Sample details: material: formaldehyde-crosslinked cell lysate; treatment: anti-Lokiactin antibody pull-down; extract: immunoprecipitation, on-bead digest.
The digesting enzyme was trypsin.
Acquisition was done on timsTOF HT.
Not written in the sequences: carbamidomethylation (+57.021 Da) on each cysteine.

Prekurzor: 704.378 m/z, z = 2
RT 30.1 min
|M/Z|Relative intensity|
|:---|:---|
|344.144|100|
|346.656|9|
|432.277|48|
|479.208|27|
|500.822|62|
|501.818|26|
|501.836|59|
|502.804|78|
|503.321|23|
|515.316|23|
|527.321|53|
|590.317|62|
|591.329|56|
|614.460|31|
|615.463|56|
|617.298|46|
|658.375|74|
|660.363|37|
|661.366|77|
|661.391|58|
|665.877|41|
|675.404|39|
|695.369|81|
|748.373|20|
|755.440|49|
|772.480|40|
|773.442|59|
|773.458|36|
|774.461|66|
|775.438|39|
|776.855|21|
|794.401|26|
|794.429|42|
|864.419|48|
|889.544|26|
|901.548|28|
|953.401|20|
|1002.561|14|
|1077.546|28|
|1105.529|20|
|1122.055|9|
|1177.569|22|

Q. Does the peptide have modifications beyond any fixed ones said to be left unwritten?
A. No modifications to list.

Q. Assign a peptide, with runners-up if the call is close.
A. LDDYKIDLERK
P(correct): 99%

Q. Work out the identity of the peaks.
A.
m/z 344.144: b3
m/z 695.369: p-H2O^2
m/z 590.317: y9^2
m/z 527.321: y4-H2O
m/z 755.440: y6-H2O
m/z 617.298: b5-H2O
m/z 660.363: y5
m/z 773.458: y6
m/z 901.548: y7
m/z 748.373: b6
m/z 1105.529: b9

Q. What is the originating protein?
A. Uncharacterized protein (NEF87_004809, A0ABY6I1E4), residues 293 to 303.

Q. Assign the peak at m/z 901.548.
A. Identity of m/z 901.548: y7 - the last 7 residues (KIDLERK), charge 1+.